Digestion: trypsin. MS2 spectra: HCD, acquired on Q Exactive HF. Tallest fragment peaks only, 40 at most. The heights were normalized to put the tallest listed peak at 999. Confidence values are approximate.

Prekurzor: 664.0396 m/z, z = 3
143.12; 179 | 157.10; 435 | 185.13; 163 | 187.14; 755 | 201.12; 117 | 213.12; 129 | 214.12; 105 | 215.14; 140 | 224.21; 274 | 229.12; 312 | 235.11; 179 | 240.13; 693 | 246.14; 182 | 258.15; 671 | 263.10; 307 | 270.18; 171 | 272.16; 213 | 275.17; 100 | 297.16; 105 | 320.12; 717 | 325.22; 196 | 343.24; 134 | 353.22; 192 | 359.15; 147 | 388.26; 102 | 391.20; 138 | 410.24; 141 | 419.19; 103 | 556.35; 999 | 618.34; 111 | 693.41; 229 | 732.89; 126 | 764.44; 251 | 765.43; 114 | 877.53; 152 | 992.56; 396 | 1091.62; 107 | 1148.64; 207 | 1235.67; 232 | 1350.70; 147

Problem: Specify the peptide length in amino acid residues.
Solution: 20 residues long.

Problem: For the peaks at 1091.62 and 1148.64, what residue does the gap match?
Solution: Subtraction gives 57.02, which matches the residue mass of glycine (G) (57.02).

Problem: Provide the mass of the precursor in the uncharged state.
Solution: 1989.097 Da. Working: subtract the proton mass 1.00728 from the m/z, then multiply by 3.

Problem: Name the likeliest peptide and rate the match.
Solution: GVTIGVLDSGVDIAHPALQK [secure]

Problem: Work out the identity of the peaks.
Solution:
157.10 b2+
185.13 internal IA
187.14 internal TI-CO
201.12 internal VT
215.14 internal TI
229.12 internal LD
240.13 b3-H2O+
258.15 b3+
270.18 internal IGV
272.16 internal TIG
275.17 y2+
353.22 b4-H2O+
359.15 internal DSGV
388.26 y3+
410.24 b5-H2O+
556.35 y5+
618.34 y12++
693.41 y6+
764.44 y7+
877.53 y8+
992.56 y9+
1091.62 y10+
1148.64 y11+
1235.67 y12+
1350.70 y13+